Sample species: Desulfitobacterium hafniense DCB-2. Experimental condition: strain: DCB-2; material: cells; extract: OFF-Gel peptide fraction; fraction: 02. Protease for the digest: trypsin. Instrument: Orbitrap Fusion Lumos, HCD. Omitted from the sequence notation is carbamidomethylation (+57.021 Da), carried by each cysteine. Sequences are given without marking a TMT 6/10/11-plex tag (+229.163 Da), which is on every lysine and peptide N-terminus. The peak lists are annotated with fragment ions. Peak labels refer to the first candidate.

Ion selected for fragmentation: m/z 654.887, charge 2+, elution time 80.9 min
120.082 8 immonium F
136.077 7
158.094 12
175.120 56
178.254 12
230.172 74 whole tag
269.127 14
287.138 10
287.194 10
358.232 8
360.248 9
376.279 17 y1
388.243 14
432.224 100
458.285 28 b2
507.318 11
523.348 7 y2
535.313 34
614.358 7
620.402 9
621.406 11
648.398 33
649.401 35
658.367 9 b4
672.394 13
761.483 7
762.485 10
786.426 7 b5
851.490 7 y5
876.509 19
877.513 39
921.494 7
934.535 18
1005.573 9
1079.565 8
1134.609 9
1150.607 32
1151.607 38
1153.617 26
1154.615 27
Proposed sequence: LDAEQFK
Assignment confidence: 90%
PTMs: only the fixed ones | Formula: C54[13C]8H99N11[15N]2O17 | Matched intensity: 20% | Bonds covered: 4 of 6 | Protein match: TRAP dicarboxylate transporter-DctP subunit (Dhaf_1241, B8G183) | Protein positions: 309-315 | Species: Desulfitobacterium hafniense